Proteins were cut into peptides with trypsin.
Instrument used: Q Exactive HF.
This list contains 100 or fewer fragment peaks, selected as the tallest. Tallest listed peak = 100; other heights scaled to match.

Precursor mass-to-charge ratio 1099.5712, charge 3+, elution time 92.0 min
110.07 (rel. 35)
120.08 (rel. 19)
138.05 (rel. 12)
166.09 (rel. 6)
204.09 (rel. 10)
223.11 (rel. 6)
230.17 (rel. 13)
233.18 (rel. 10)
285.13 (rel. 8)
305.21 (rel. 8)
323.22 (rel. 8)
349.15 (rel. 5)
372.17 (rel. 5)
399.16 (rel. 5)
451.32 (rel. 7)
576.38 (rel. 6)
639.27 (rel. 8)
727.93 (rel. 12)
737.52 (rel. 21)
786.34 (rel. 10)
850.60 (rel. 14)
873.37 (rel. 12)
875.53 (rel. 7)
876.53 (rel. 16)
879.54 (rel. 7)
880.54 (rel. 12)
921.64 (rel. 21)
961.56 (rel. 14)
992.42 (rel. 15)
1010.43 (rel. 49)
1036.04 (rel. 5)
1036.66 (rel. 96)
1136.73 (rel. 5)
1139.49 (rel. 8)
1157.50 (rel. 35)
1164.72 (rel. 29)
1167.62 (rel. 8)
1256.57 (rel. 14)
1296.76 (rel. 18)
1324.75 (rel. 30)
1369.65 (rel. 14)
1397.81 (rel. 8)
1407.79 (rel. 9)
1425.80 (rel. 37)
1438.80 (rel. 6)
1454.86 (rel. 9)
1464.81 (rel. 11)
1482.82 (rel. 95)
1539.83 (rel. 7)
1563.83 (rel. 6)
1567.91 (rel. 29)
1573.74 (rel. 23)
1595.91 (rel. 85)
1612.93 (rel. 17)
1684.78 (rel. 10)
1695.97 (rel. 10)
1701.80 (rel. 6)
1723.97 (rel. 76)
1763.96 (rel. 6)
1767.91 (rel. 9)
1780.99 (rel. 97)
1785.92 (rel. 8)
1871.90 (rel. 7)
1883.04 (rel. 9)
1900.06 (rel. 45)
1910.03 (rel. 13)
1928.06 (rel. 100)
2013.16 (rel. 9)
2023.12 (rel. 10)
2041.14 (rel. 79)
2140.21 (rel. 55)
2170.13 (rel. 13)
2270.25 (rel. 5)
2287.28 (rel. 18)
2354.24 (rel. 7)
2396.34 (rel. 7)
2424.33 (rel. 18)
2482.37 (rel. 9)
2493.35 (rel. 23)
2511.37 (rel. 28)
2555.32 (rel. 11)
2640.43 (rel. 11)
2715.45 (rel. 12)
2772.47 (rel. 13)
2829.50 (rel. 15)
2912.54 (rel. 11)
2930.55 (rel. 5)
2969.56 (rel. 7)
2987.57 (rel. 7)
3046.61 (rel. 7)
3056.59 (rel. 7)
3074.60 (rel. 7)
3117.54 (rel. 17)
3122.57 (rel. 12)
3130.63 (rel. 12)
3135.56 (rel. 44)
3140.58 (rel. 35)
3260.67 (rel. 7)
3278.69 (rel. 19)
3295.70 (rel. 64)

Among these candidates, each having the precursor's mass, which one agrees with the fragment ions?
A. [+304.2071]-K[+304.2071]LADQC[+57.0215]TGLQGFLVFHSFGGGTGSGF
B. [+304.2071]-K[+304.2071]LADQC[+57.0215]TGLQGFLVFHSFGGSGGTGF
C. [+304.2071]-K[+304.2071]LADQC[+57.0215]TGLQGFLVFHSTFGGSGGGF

A
Matched b and y ions per candidate: 35 for A, 32 for B and 29 for C.

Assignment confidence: 0.99
Ions assigned:
* 166.09 = y1 +F
* 223.11 = y2 +G
* 639.27 = y8
* 786.34 = y9 +F
* 873.37 = y10 +S
* 1010.43 = y11 +H
* 1157.50 = y12 +F
* 1256.57 = y13 +V
* 1369.65 = y14 +L
* 1573.74 = y16 +GF
* 1701.80 = y17 +Q
* 1871.90 = y19 +GL
* 737.52 = b1 +[+304.2071]-K[+304.2071]
* 850.60 = b2 +L
* 921.64 = b3 +A
* 1036.66 = b4 +D
* 1164.72 = b5 +Q
* 1324.75 = b6 +C[+57.0215]
* 1425.80 = b7 +T
* 1482.82 = b8 +G
* 1595.91 = b9 +L
* 1723.97 = b10 +Q
* 1780.99 = b11 +G
* 1928.06 = b12 +F
* 2041.14 = b13 +L
* 2140.21 = b14 +V
* 2287.28 = b15 +F
* 2424.33 = b16 +H
* 2511.37 = b17 +S
* 2715.45 = b19 +FG
* 2772.47 = b20 +G
* 2829.50 = b21 +G
* 2930.55 = b22 +T
* 2987.57 = b23 +G
* 3074.60 = b24 +S
* 349.15 = y4-H2O
* 992.42 = y11-H2O
* 1139.49 = y12-H2O
* 1684.78 = y17-NH3
* 1407.79 = b7-H2O
* 1464.81 = b8-H2O
* 1763.96 = b11-NH3
* 1910.03 = b12-H2O
* 2023.12 = b13-H2O
* 2270.25 = b15-NH3
* 2493.35 = b17-H2O
* 2640.43 = b18-H2O
* 2912.54 = b22-H2O
* 2969.56 = b23-H2O
* 3056.59 = b24-H2O
* 1136.73 = a5
* 1296.76 = a6
* 1397.81 = a7
* 1567.91 = a9
* 1695.97 = a10
* 1900.06 = a12
* 2396.34 = a16
* 3046.61 = a24
* 285.13 = internal FH
* 372.17 = internal FHS
* 110.07 = H immonium
* 120.08 = F immonium
* 305.21 = whole tag